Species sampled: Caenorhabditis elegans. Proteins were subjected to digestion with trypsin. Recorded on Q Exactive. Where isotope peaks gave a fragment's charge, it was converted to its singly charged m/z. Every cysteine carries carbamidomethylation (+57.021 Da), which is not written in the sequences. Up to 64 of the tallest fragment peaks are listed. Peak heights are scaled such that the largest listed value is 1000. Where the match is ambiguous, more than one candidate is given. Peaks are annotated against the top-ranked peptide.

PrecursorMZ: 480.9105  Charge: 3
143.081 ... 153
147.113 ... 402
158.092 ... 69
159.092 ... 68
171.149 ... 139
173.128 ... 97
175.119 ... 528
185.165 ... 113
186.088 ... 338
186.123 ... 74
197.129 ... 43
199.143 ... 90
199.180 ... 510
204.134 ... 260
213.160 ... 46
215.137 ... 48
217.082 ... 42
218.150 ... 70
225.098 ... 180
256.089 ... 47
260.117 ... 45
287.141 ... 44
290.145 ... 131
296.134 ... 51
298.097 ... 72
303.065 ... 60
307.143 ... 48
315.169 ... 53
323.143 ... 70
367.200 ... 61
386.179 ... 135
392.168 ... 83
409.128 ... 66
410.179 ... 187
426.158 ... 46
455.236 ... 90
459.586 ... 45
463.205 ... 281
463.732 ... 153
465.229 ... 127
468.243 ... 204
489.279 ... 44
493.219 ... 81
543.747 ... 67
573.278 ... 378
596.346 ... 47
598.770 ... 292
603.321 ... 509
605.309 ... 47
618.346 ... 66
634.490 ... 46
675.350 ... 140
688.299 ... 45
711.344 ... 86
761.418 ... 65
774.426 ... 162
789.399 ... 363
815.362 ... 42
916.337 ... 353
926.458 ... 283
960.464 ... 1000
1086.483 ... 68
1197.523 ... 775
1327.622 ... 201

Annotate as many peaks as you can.
m/z 175.119: y1 +R
m/z 489.279: y4 +QSV
m/z 603.321: y5 +N
m/z 789.399: y6 +W
m/z 926.458: y7 +H
m/z 463.732: y7^2
m/z 1086.483: y8 +C
m/z 543.747: y8^2
m/z 1327.622: y10 +LQ
m/z 158.092: y1-NH3
m/z 1197.523: y9-NH3
m/z 598.770: y9-H2O^2
m/z 199.180: a2
m/z 426.158: int QCH
m/z 159.092: imm. W

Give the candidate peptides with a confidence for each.
LLQCHWNQSVR
P(correct): 99%
Could also be: nothing close

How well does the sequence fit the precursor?
The theoretical value, m/z 480.9103, yields a relative error of +0.3 ppm.

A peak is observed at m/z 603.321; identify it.
The annotation at m/z 603.321 is y5, which stands for the last 5 residues (NQSVR), charge 1+.

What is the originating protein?
Uncharacterized protein T20B12.3 (T20B12.3, P41843), residues 382 to 392.

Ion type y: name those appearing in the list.
y1, y4, y5, y6, y7, y8 and y10.